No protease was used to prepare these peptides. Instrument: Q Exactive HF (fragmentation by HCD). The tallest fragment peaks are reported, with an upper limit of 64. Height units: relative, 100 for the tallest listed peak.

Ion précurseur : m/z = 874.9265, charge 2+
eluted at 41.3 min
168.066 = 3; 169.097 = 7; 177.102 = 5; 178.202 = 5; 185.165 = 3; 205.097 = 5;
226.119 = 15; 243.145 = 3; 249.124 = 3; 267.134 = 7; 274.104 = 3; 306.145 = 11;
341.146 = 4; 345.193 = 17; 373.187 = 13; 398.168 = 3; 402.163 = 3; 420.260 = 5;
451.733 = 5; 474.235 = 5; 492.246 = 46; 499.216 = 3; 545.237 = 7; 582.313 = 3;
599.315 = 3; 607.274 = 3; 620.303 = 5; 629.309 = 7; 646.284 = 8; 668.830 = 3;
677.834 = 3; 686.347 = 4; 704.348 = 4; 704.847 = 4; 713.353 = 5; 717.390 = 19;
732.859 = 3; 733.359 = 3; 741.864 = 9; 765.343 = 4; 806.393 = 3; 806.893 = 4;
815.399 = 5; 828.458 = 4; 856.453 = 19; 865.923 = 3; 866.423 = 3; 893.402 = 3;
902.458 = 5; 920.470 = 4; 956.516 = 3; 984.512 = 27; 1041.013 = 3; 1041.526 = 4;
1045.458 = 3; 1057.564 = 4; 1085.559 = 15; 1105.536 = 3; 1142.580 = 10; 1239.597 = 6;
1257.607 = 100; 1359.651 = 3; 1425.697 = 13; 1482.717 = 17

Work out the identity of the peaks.
- 267.134: y2
- 492.246: y5
- 607.274: y6
- 765.343: y8
- 893.402: y9
- 599.315: b5
- 686.347: b6
- 856.453: b8
- 984.512: b9
- 1085.559: b10
- 1142.580: b11
- 1257.607: b12
- 629.309: b12^2+
- 677.834: b13^2+
- 1425.697: b14
- 713.353: b14^2+
- 1482.717: b15
- 741.864: b15^2+
- 815.399: b16^2+
- 249.124: y2-H2O
- 306.145: y3-H2O
- 474.235: y5-H2O
- 646.284: y7-H2O
- 1239.597: b12-H2O
- 620.303: b12-H2O^2+
- 668.830: b13-H2O^2+
- 704.348: b14-H2O^2+
- 732.859: b15-H2O^2+
- 806.393: b16-H2O^2+
- 185.165: a2
- 828.458: a8
- 956.516: a9
- 1057.564: a10
- 865.923: parent-H2O^2+
- 169.097: int(PA)
- 177.102: int(GF-CO)
- 205.097: int(GF)
- 226.119: int(PAG)
- 274.104: int(TGD)
- 341.146: int(GDPA)
- 373.187: int(PAGF)
- 402.163: int(QTGD)
- 704.847: b14-H2O^2+ isotope
- 733.359: b15-H2O^2+ isotope
- 806.893: b16-H2O^2+ isotope
- 866.423: parent-H2O^2+ isotope

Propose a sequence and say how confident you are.
LVDRDSGLQTGDPAGFT
Est. probability: 0.99

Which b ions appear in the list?
b5, b6, b8, b9, b10, b11, b12, b13, b14, b15 and b16.

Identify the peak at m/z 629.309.
What appears at m/z 629.309 is b12^2+, namely the first 12 residues (LVDRDSGLQTGD), charge 2+.

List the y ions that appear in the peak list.
y2, y5, y6, y8 and y9.